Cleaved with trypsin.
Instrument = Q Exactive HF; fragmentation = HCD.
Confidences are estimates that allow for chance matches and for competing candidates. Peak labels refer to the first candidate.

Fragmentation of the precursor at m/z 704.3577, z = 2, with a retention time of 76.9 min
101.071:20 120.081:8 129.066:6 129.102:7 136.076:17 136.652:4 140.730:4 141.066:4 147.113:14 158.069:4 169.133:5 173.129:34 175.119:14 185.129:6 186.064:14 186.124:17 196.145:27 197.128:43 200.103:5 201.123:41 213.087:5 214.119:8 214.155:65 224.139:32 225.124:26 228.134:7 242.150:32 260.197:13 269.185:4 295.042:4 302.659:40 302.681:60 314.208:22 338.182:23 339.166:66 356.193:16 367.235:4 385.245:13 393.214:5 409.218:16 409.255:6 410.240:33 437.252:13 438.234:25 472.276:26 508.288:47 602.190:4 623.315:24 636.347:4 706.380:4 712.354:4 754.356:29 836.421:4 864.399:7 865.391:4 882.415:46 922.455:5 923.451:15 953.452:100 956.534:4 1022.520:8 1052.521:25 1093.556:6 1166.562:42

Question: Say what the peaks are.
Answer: y8 = 953.452, b3-NH3 = 339.166, a2 = 214.155, y4 = 508.288, y7 = 882.415, y10 = 1166.562, b2 = 242.150, b2-H2O = 224.139, y6 = 754.356, b2-NH3 = 225.124, b4-NH3 = 438.234, y9 = 1052.521, y5 = 623.315, b3-H2O = 338.182, a1 = 101.071, internal-NV-CO = 186.124, y3 = 409.218, b3 = 356.193, y1 = 175.119, b4-H2O = 437.252, immonium F = 120.081, internal-NV = 214.119, y7-H2O = 864.399, internal-LN = 228.134, internal-AQ = 200.103, b6-H2O = 636.347, y7-NH3 = 865.391

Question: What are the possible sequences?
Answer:
1) QLNVAQMDVFSR 99%
Likely also present: SLLAVSEAYPDLK [z=2] - y1 = 147.113, b2 = 201.123, y2 = 260.197, b3 = 314.208, b4 = 385.245, y4 = 472.276, y6 = 706.380, y8 = 922.455